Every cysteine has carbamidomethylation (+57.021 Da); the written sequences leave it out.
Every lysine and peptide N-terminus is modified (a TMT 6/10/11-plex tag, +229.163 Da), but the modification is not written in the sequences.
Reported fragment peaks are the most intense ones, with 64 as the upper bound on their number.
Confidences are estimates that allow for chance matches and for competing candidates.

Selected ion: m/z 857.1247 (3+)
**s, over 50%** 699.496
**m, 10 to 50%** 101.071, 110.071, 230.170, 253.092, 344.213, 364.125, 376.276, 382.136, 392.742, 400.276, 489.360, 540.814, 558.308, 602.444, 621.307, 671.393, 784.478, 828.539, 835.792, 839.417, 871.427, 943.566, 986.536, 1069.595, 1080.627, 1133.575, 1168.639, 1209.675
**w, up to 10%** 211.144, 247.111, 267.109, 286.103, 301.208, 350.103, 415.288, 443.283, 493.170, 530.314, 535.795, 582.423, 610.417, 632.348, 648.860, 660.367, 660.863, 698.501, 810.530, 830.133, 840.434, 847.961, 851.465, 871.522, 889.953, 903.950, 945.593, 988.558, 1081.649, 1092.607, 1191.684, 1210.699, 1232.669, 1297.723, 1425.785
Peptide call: NVDLLSDM[Oxidation]VQEHDEPILK
How sure: 99%
Other contenders: none found
Modified residues: oxidation on M8; Error: +0.5 ppm; Intensity explained: 74%; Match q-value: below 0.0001; Order not fixed by the main ion series: S6-D7, V9-Q10
Fragment assignments: 376.276 y1+; 489.360 y2+; 602.444 y3+; 699.496 y4+; 828.539 y5+; 943.566 y6+; 1080.627 y7+; 540.814 y7++; 1209.675 y8+; 344.213 b1+; 443.283 b2+; 558.308 b3+; 671.393 b4+; 784.478 b5+; 986.536 b7+; 1133.575 b8+; 810.530 y5-H2O+; 660.367 y9-H2O++; 1168.639 b9-CH4SO+; 415.288 a2+; 530.314 a3+; 835.792 p-CH4SO+++; 211.144 PI internal; 247.111 M[Oxidation]V internal; 253.092 HD internal; 267.109 EH internal; 350.103 SDM[Oxidation] internal; 364.125 EHD-H2O internal; 382.136 EHD internal; 101.071 imm. Q; 110.071 imm. H; 230.170 intact tag; 660.863 y9-H2O++ M+1

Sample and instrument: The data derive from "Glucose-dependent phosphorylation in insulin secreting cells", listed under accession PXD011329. Material from Rattus norvegicus was analysed. The sample: strain: INS-1E; material: cell lysate; medium: Krebs-Ringer bicarbonate HEPES buffer; multiplexed conditions: high glucose 16.7 mM and low glucose 2.5 mM at 5, 30 and 60 min. Peptides were produced with trypsin as the protease. Mass spectrometer used: LTQ Orbitrap Elite.